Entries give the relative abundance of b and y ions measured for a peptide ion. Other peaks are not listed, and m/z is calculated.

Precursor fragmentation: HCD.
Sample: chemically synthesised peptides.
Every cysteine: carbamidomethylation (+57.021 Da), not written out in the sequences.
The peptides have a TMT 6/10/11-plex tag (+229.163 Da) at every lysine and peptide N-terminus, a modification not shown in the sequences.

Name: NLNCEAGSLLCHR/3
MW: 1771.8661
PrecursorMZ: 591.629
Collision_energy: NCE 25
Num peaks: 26
175.119 26 y1+
236.608 4 y3++
293.150 10 y4++
312.178 18 y2+
344.213 9 b1+
349.692 11 y5++
393.208 15 y6++
421.719 29 y7++
457.237 26 y8++
457.297 16 b2+
472.209 48 y3+
571.340 70 b3+
585.293 84 y4+
601.774 11 y10++
698.377 37 y5+
715.337 19 y12++
731.371 38 b4+
785.409 31 y6+
842.430 100 y7+
860.413 39 b5+
913.467 54 y8+
931.451 14 b6+
988.472 11 b7+
1042.510 11 y9+
1075.504 13 b8+
1188.588 5 b9+

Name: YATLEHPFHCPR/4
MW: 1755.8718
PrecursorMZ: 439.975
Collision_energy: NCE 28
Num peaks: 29
175.119 22 y1+
216.605 6 y3++
272.172 51 y2+
285.134 25 y4++
317.485 19 y7+++
358.668 10 y5++
393.234 69 b1+
398.194 13 y9+++
407.195 89 y6++
431.877 5 y10+++
432.202 69 y3+
442.566 3 b9+++
464.271 90 b2+
472.756 36 b6++
475.724 42 y7++
521.282 16 b7++
540.246 25 y8++
565.318 100 b3+
569.261 41 y4+
594.816 27 b8++
596.788 39 y9++
647.311 16 y10++
663.346 10 b9++
678.402 27 b4+
682.830 5 y11++
716.330 21 y5+
807.445 40 b5+
813.382 98 y6+
944.504 6 b6+

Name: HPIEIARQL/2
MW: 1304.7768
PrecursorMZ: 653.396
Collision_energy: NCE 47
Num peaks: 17
132.102 4 y1+
260.160 8 y2+
353.708 22 b4++
367.229 100 b1+
410.250 3 b5++
416.262 8 y3+
464.282 5 b2+
487.299 20 y4+
523.819 2 b7++
577.366 9 b3+
600.383 18 y5+
706.409 21 b4+
729.425 9 y6+
819.493 2 b5+
842.509 4 y7+
890.530 3 b6+
939.562 35 y8+

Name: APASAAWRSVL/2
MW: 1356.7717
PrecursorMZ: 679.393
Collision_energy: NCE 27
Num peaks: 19
231.170 2 y2+
301.207 100 b1+
398.260 1 b2+
469.297 3 b3+
474.303 1 y4+
520.796 25 b8++
529.293 7 y10++
556.329 4 b4+
564.312 10 b9++
613.846 27 b10++
627.366 4 b5+
660.383 2 y5+
698.403 11 b6+
731.420 2 y6+
802.457 1 y7+
884.483 2 b7+
889.489 1 y8+
960.526 1 y9+
1057.579 47 y10+

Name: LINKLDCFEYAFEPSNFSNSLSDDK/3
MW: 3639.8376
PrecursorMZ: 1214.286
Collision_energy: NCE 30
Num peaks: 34
343.254 4 b1+
376.276 16 y1+
456.338 2 b2+
491.303 7 y2+
520.865 2 b5++
578.379 21 b6++
606.330 4 y3+
658.394 2 b7++
693.362 12 y4+
731.928 4 b8++
770.378 29 y12++
796.450 23 b9++
806.446 7 y5+
834.899 2 y13++
877.981 27 b10++
893.478 9 y6+
913.500 48 b11++
987.034 30 b12++
1007.521 7 y7+
1051.555 100 b13++
1094.553 14 y8+
1100.082 4 b14++
1143.598 2 b15++
1155.750 4 b6+
1200.619 4 b16++
1241.621 9 y9+
1274.153 5 b17++
1317.669 2 b18++
1355.664 4 y10+
1442.696 2 y11+
1539.749 32 y12+
1668.791 4 y13+
1815.860 4 y14+
1825.992 4 b11+

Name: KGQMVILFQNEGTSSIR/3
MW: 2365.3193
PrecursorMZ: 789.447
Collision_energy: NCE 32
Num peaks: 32
175.119 31 y1+
288.203 3 y2+
294.218 2 b1++
322.728 2 b2++
375.235 4 y3+
386.758 48 b3++
452.278 77 b4++
462.267 4 y4+
501.812 100 b5++
558.354 82 b6++
563.315 3 y5+
587.428 4 b1+
614.896 43 b7++
620.336 25 y6+
644.450 2 b2+
688.430 8 b8++
749.379 11 y7+
752.460 11 b9++
772.508 9 b3+
863.422 27 y8+
874.003 2 b11++
903.549 14 b4+
991.480 21 y9+
1002.617 17 b5+
1115.701 10 b6+
1138.549 39 y10+
1228.785 5 b7+
1251.633 26 y11+
1364.717 17 y12+
1375.854 2 b8+
1463.785 4 y13+
1594.826 3 y14+

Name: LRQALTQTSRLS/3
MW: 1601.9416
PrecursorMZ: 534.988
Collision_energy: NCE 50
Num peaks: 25
106.050 21 y1+
219.134 18 y2+
250.181 100 b2++
314.211 47 b3++
343.254 84 b1+
346.190 5 y6++
349.729 56 b4++
375.235 21 y3+
406.271 50 b5++
456.795 58 b6++
462.267 35 y4+
499.355 90 b2+
520.824 55 b7++
563.315 42 y5+
614.864 10 b9++
627.414 11 b3+
691.373 24 y6+
698.451 10 b4+
792.421 35 y7+
811.535 10 b5+
905.505 13 y8+
912.583 8 b6+
976.542 13 y9+
1040.641 5 b7+
1104.601 5 y10+

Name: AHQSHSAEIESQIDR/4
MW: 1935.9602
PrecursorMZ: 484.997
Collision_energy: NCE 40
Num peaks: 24
175.119 88 y1+
264.143 1 b5+++
290.146 40 y2+
293.154 5 b6+++
316.833 2 b7+++
359.847 4 b8+++
374.185 2 y6++
395.712 17 b5++
403.230 63 y3+
430.727 11 y7++
439.228 41 b6++
474.746 41 b7++
530.767 9 y9++
531.289 17 y4+
539.267 100 b8++
595.809 11 b9++
618.321 39 y5+
653.357 2 b4+
660.331 3 b10++
747.363 6 y6+
790.416 3 b5+
877.448 2 b6+
948.485 3 b7+
1077.527 6 b8+

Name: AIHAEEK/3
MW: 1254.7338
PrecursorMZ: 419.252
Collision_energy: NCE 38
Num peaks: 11
276.179 53 b3++
301.207 40 b1+
311.697 9 b4++
376.219 5 b5++
376.276 29 y1+
414.291 100 b2+
421.732 4 y5++
505.318 27 y2+
551.350 12 b3+
634.361 24 y3+
705.398 18 y4+

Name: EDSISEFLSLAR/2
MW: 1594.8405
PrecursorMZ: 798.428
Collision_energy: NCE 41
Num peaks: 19
175.119 100 y1+
246.156 15 y2+
359.213 34 b1+
446.272 18 y4+
474.240 82 b2+
559.356 6 y5+
561.272 51 b3+
674.356 35 b4+
706.425 28 y6+
761.388 29 b5+
835.467 6 y7+
890.430 92 b6+
922.499 19 y8+
1035.583 8 y9+
1037.499 43 b7+
1122.615 48 y10+
1150.583 13 b8+
1237.642 20 y11+
1421.736 11 b11+

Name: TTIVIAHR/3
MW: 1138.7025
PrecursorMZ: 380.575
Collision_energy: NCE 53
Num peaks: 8
156.593 4 y2++
175.119 74 y1+
312.178 9 y2+
331.218 100 b1+
383.215 16 y3+
432.266 58 b2+
496.299 5 y4+
545.350 4 b3+

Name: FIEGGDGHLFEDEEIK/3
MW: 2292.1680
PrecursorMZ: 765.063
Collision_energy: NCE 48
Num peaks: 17
376.276 68 y1+
377.239 100 b1+
489.360 28 y2+
490.323 53 b2+
521.761 10 b8++
578.303 1 b9++
618.402 11 y3+
619.365 44 b3+
676.387 16 b4+
733.408 16 b5+
747.445 10 y4+
848.435 94 b6+
862.472 7 y5+
905.457 85 b7+
991.515 4 y6+
1042.516 2 b8+
1138.583 3 y7+